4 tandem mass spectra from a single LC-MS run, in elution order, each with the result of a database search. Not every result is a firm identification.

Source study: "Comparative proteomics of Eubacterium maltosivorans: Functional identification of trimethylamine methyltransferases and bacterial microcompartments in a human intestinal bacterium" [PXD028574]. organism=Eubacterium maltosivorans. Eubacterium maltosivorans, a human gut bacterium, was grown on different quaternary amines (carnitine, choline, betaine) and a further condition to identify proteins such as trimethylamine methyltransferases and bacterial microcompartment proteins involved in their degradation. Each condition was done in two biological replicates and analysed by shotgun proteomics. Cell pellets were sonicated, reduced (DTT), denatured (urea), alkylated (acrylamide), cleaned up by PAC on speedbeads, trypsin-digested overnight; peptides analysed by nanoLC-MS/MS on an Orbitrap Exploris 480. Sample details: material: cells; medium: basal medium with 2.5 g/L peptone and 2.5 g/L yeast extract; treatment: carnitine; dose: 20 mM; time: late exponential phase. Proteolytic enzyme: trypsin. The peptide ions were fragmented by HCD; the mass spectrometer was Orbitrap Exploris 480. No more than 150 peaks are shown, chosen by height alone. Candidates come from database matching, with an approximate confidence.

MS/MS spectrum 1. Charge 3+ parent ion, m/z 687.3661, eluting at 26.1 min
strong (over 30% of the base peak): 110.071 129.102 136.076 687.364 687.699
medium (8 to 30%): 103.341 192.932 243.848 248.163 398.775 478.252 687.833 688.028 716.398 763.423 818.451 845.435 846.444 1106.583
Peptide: AGYKDGILHLEFPKNETK
Match confidence: 0.90
Other possibilities: none found
Chemical formula: C94H146N24O28
Precursor error: +1.3 ppm
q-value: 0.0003
From protein: Hsp20/alpha crystallin family protein (CPZ25_011040, A0A4P9CAI0)
Order taken from the database: A1-D5, G6-L8, L10-F12, P13-E16, T17-K18
Fragment matches: 129.102: y1-H2O, 110.071: Imm-H, 136.076: Imm-Y, 478.252: b9++, 846.444: y7-NH3, 716.398: y6, 818.451: b8, 248.163: y2, 763.423: y13++

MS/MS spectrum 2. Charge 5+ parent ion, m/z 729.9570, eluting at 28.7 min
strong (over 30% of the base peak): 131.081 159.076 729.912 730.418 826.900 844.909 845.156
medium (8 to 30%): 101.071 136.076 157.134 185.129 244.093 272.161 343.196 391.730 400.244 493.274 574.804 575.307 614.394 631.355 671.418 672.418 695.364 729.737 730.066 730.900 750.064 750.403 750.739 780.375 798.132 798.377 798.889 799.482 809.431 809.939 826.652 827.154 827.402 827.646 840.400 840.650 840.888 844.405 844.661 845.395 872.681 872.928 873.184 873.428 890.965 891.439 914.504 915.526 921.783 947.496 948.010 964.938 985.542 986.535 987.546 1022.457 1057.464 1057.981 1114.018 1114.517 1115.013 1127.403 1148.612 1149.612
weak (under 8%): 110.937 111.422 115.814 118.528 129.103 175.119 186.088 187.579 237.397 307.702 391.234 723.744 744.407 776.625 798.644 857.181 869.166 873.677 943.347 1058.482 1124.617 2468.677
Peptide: SALANAENNHNM[Oxidation]DPEKLYIDQIYADQGPTLKR
Match confidence: 0.99
Other possibilities: none found
Chemical formula: C156H245N45O54S
Precursor error: -1.2 ppm
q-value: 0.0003
From protein: Large ribosomal subunit protein uL22 (rplV, A0A4P9C8J4)
Order taken from the database: S1-A2, N5-H10, N11-D13, P14-K16, I19-D20, P28-K31
Fragment matches: 131.081: a2, 159.076: b2, 136.076: Imm-Y, 272.161: b3, 671.418: y6, 1148.612: y10, 750.403: y19+++ isotope, 985.542: y9, 574.804: y10++, 157.134: int. AL-CO, 614.394: y5, 400.244: y7++, 1022.457: b10, 914.504: y8, 890.965: y15++, 575.307: y10++ isotope, 750.064: y19+++, 799.482: y7, 672.418: y6 isotope, 343.196: b4, 750.739: y19+++ 2nd isotope, 391.730: y7-NH3++, 809.939: y14++ isotope, 493.274: y9++, 101.071: Imm-Q, 809.431: y14++, 1149.612: y10 isotope, 947.496: y16++, 631.355: y11++, 185.129: int. AL, 695.364: y12++, 244.093: int. EN, 1124.617: y19++, 307.702: y5++, 186.088: int. AN, 391.234: y7-H2O++, 175.119: y1

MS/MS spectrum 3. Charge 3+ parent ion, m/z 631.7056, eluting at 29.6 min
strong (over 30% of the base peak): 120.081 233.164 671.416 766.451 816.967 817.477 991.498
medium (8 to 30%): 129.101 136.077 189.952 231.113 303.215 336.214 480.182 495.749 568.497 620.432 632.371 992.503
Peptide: FITPELHGTILPGITRK
Match confidence: 0.90
Other possibilities: none found
Chemical formula: C88H145N23O23
Precursor error: +3.5 ppm
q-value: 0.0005
From protein: Branched-chain-amino-acid aminotransferase (CPZ25_012335, A0A4P9C935)
Order taken from the database: F1-I2, P4-L11, P12-T15, R16-K17
Fragment matches: 120.081: Imm-F, 233.164: a2, 671.416: y6, 766.451: y14++, 816.967: y15++, 336.214: y6++, 303.215: y2, 129.101: y1-H2O

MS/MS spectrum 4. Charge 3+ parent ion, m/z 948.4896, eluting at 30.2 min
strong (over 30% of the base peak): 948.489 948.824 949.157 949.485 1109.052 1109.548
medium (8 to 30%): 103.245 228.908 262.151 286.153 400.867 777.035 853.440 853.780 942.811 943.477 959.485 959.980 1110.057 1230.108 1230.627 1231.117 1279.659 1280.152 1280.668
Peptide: VWVNKGEILTGRENILAVSEEEDSR
Match confidence: 0.60
Other possibilities: none found
Fragment matches: 948.824: p+++ isotope, 948.489: p+++, 949.157: p+++ 2nd isotope, 949.485: p+++ 3rd isotope, 1109.052: y20++, 1109.548: y20++ isotope, 286.153: b2, 1110.057: y20++ 2nd isotope, 1280.152: y23++ isotope, 1279.659: y23++, 853.440: y23+++, 942.811: p-NH3+++, 1230.108: y22++, 959.980: y17++ isotope, 959.485: y17++, 262.151: y2, 853.780: y23+++ isotope